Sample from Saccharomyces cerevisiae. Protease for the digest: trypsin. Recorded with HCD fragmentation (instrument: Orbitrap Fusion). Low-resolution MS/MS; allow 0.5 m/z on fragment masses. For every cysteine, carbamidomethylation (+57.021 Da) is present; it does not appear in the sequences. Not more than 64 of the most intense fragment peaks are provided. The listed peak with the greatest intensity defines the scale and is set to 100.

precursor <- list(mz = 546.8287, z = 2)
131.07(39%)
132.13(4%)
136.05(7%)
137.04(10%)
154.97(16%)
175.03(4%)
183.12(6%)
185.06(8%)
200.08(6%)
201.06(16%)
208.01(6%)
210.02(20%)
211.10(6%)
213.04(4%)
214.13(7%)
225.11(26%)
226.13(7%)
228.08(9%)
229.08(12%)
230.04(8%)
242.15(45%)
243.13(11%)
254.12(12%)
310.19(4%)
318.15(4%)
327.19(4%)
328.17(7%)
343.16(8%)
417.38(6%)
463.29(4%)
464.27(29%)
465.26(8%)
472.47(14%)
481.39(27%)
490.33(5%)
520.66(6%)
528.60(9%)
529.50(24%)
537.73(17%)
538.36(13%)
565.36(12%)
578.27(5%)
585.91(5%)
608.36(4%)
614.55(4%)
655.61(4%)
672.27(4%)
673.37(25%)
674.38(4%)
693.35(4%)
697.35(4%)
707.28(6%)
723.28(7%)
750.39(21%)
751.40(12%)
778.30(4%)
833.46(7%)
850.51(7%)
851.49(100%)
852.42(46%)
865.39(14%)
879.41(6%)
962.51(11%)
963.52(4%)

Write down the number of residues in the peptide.
Number of residues: 10.

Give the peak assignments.
137.04 -> y1-H2O | 154.97 -> y1 | 214.13 -> a2 | 225.11 -> b2-NH3 | 242.15 -> b2 | 254.12 -> y2 | 343.16 -> b3 | 464.27 -> y4 | 465.26 -> y4 isotope | 481.39 -> y9-H2O++ | 490.33 -> y9++ | 537.73 -> parent-H2O++ | 565.36 -> y5 | 693.35 -> y6 | 750.39 -> y7 | 751.40 -> y7 isotope | 833.46 -> y8-H2O | 851.49 -> y8 | 852.42 -> y8 isotope | 962.51 -> y9-NH3 | 963.52 -> y9-NH3 isotope

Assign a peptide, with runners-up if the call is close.
LQTGQTPIVK[Label:13C(6)15N(2)] (very strong)

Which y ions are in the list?
y1, y2, y4, y5, y6, y7, y8 and y9.

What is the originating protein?
DNA-directed RNA polymerase I subunit RPA135 (RPA135, P22138), residues 744 to 753.